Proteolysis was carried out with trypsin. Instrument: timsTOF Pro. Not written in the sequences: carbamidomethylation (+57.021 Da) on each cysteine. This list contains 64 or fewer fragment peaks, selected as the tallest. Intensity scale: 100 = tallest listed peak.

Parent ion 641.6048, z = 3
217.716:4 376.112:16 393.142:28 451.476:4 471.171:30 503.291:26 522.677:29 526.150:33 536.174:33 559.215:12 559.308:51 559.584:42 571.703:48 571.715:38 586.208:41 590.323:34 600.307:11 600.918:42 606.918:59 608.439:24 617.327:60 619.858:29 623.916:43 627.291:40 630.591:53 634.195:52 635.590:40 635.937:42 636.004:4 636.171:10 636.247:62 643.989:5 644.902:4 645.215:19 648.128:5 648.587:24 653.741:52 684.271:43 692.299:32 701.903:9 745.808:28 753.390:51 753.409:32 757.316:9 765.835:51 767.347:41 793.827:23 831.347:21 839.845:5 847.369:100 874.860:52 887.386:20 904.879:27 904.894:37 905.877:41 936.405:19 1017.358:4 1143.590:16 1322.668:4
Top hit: NDYFSDFSGVYSQISR with a potassium ion in place of a proton (+37.956 Da); the site is not settled
Conf.: strong, 90%
Fragment matches:
503.291 y4
590.323 y5
753.390 y6
1143.590 y10
692.299 y12++
765.835 y13++
847.369 y14++
904.879 y15++
393.142 b3
757.316 y13-NH3++
376.112 b3-NH3
635.590 precursor-H2O+++
635.937 precursor-NH3+++